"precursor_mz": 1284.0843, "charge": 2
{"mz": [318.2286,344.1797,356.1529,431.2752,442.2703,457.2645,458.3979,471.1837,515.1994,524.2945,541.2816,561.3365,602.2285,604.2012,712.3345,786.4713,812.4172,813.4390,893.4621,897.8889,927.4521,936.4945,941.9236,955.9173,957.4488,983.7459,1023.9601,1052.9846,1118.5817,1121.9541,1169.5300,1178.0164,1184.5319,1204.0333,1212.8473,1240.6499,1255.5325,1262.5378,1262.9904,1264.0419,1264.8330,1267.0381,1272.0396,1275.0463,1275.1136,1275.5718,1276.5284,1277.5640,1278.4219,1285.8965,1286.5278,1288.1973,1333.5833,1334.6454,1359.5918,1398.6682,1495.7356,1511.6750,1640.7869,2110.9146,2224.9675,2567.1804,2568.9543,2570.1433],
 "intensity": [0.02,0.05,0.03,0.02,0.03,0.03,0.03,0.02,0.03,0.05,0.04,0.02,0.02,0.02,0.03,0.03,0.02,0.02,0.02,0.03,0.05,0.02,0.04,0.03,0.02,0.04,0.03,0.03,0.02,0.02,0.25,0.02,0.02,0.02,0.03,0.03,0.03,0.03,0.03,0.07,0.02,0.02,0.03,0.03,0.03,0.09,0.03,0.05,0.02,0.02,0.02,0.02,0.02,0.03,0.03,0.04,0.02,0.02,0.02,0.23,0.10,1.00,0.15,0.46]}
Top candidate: TLEIPGNSDPNM[Oxidation]IPDGDFNSYVR - high
Modified residues: oxidation on M12
Chemical formula: C110H167N29O40S
Monoisotopic mass: 2566.1646 Da
Share of listed intensity explained: 49%
Cleavages seen: 8 of 22
Measured neutral mass: 2566.154 Da
Residues the ladder does not order: T1-E3, P5-S8, P10-I13, G16-N19, S20-R23
Fragment matches:
- precursor, 2567.1804
- y10, 1169.5300
- y19, 2110.9146
- precursor-NH3²⁺, 1275.5718
- b9, 927.4521
- b3, 344.1797
- y4, 524.2945
- b13, 1398.6682
- precursor-H2O²⁺, 1275.1136
- b4, 457.2645
- b8, 812.4172
- y8, 957.4488
- int(PGNSD), 471.1837
- b14, 1495.7356

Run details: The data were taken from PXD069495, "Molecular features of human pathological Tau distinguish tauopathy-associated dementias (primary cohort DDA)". The analysed material came from Homo sapiens. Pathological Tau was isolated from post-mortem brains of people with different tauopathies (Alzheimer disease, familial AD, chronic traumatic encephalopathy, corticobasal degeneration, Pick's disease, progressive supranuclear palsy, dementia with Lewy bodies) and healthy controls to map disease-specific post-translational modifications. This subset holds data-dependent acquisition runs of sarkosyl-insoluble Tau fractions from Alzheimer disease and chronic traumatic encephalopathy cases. The sample: material: cerebral cortex; clinical group: chronic traumatic encephalopathy; extract: sarkosyl-insoluble fraction. Digestion of the proteins employed trypsin. Instrument = timsTOF Pro.